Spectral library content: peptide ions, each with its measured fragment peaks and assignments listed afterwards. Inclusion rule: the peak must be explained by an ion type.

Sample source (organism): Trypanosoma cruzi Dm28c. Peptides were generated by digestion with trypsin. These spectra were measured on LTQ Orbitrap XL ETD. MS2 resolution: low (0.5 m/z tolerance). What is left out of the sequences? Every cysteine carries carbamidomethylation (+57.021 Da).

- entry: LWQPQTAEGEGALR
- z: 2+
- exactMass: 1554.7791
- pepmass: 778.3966
Peak m/z | height | assignment
1128.47 | 100 | y11
1129.45 | 48 | y11 isotope
619.72 | 24 | y12-H2O++
300.09 | 15 | b2
428.16 | 15 | b3
602.31 | 14 | y6
731.29 | 14 | y7
903.41 | 11 | y9
802.29 | 10 | y8
628.70 | 9 | y12++
732.32 | 9 | y7 isotope
1256.56 | 6 | y12
564.70 | 5 | y11++
416.19 | 5 | y4
825.24 | 4 | b7
603.34 | 4 | y6 isotope
429.17 | 4 | b3 isotope
904.39 | 4 | y9 isotope
272.14 | 4 | a2
$$$$
Conf.: 99%

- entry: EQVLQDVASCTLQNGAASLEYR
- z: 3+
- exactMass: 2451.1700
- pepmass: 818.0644
Peak m/z | height | assignment
738.24 | 100 | y6
785.44 | 77 | y14++
667.43 | 76 | y5
928.21 | 56 | y17++
883.50 | 54 | b8
467.25 | 43 | y3
980.46 | 41 | y9
1048.73 | 32 | y19++
580.33 | 30 | y4
668.41 | 29 | y5 isotope
1108.54 | 29 | y10
695.34 | 29 | b6-H2O
893.49 | 28 | b17++
338.09 | 28 | y2
1057.88 | 26 | b20++
$$$$
Conf.: 99%

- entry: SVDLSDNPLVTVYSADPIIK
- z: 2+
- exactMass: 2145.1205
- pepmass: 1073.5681
Peak m/z | height | assignment
1106.56 | 100 | y10
1107.56 | 55 | y10 isotope
906.40 | 54 | y8
1005.50 | 29 | y9
907.46 | 25 | y8 isotope
1415.70 | 24 | y13
1205.60 | 21 | y11
470.34 | 21 | y4
743.41 | 20 | y7
1040.48 | 19 | b10
1023.47 | 14 | b10-NH3
1022.44 | 14 | b10-H2O
1222.61 | 13 | b12-H2O
1206.65 | 12 | y11 isotope
1006.51 | 11 | y9 isotope
1041.51 | 9 | b10 isotope
1731.77 | 9 | y16
924.45 | 8 | b9-NH3
1676.78 | 6 | b16
1677.74 | 6 | b16 isotope
744.39 | 6 | y7 isotope
713.41 | 5 | b7-H2O
$$$$
Conf.: 99%